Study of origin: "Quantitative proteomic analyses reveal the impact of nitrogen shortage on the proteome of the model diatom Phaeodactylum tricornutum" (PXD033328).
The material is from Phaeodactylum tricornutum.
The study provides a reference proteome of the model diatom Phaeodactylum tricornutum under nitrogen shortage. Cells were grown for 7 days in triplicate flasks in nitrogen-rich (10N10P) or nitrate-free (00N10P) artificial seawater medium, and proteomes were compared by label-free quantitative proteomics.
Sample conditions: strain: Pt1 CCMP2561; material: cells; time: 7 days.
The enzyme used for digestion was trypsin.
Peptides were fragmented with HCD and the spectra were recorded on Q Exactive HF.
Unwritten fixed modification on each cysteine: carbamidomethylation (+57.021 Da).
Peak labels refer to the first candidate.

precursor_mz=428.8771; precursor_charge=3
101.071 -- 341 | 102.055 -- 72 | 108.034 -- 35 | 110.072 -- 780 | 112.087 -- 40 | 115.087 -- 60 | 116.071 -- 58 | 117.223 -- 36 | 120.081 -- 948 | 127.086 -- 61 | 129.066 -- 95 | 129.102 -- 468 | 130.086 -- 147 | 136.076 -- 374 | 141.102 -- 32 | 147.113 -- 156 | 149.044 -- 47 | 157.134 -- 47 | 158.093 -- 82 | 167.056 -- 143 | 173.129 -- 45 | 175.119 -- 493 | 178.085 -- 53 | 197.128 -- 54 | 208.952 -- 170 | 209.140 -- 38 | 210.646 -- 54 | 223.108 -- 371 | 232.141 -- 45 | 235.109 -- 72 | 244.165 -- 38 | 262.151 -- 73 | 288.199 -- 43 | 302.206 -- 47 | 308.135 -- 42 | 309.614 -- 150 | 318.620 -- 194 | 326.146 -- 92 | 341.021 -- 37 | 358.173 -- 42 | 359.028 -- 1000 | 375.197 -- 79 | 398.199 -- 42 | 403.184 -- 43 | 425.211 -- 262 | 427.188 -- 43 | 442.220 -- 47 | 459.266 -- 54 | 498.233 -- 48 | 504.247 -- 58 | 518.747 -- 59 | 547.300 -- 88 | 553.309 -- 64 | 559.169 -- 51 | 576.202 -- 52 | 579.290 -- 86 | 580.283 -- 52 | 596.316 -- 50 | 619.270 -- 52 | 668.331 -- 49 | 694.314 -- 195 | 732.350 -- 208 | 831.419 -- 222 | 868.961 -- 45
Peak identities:
  175.119 y1
  375.197 y3
  504.247 y4
  619.270 y5
  732.350 y6
  831.419 y7
  129.066 b2
  158.093 y1-NH3
  358.173 y3-NH3
  101.071 a2
  308.135 internal STH-H2O
  326.146 internal STH
  425.211 internal STHV
  102.055 immonium E
  110.072 immonium H
  112.087 immonium R-NH3
ID: GASTHVLDEAER
P(correct): 99%
Modified residues: none
Precursor mass error: -0.9 ppm
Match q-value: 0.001
From protein: T-complex protein 1 subunit beta (PTTT1_LOCUS20718, A0A8J9S8C5)
Protein positions: 26-37
Protein's organism: Phaeodactylum tricornutum
Neutral mass: 1283.609 Da
Order not fixed by the main ion series: G1-A2, S3-H5, A10-E11